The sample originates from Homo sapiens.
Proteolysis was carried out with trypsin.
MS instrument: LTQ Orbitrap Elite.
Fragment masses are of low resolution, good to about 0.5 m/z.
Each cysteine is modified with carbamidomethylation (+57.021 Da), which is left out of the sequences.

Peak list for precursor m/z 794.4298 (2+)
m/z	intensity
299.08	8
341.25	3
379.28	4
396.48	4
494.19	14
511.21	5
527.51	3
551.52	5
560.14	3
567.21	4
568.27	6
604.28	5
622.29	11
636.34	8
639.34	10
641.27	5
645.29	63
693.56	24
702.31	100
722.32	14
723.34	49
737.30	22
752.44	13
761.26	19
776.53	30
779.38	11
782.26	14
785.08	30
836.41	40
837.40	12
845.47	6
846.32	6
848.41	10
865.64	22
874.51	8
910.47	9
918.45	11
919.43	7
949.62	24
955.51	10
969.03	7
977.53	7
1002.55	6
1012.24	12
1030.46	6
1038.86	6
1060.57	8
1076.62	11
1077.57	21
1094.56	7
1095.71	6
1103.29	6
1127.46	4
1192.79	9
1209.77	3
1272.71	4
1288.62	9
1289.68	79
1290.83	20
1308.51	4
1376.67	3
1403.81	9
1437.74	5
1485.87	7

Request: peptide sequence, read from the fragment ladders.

Precursor (2+) at m/z 794.4298: neutral mass 1586.845 Da.

Start at 19.018 (water plus a proton) and follow the y series from the C-terminus:
y(n) 723.34: +704.32 = an unassigned stretch
y(n) 836.41: +113.07 = L/I
y(n) 949.62: +113.21 = L/I
y(n) 1077.57: +127.95 = K/Q
y(n) 1192.79: +115.22 = D
y(n) 1289.68: +96.89 = P
y(n) 1403.81: +114.13 = N
Gap from the last y ion to MH+: 184.04 = a mass that would fit A + L/I, or P + S

b series, N-terminal residue first, counted from a proton (1.007):
b(n) 299.08: +298.07 = an unassigned stretch
b(n) 511.21: +212.13 = a mass that would fit D + P, or L/I + V
b(n) 639.34: +128.13 = K/Q
b(n) 752.44: +113.10 = L/I
b(n) 1094.56: +342.12 = a mass that would fit R + W
b(n) 1209.77: +115.21 = D
b(n) 1308.51: +98.74 = V
b(n) 1437.74: +129.23 = E
Going from the last b ion to the whole peptide (MH+ minus water): 132.10 = an unassigned stretch

Across the two ladders, b 1094.56 to the complement of y 723.34: 229.04 = a mass that would fit D + N, or K/Q + T

The steps fix [184.04 Da]NPD(K/Q)LL[229.04 Da]DVE[132.10 Da], where a mass stands for residues that they leave open. Leu and Ile weigh the same, so both are written L.

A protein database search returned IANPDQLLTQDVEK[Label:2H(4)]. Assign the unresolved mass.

184.04 = IA (calculated 184.121)
229.04 = TQ (calculated 229.106)
132.10 = K[Label:2H(4)] (calculated 132.120)
Total: 1586.845 Da calculated, 1586.845 Da from the precursor.

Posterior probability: 99%
Fragment annotation: 702.31 y12++; 1289.68 y11; 645.29 y11++; 723.34 y6; 836.41 y7; 693.56 y12-H2O++; 949.62 y8; 1077.57 y9; 1290.83 y11 isotope; 494.19 y4 or b5-NH3; 752.44 b7; 837.40 y7 isotope; 622.29 y5 or b6-NH3; 1076.62 b10-H2O; 848.41 b8-NH3; 639.34 b6; 1403.81 y12; 1192.79 y10; 299.08 b3; 636.34 y11-H2O++; 1060.57 y9-NH3; 1094.56 b10; 1095.71 b10 isotope; 1437.74 b13; 511.21 b5; 604.28 y5-H2O; 1308.51 b12; 1272.71 y11-NH3; 1209.77 b11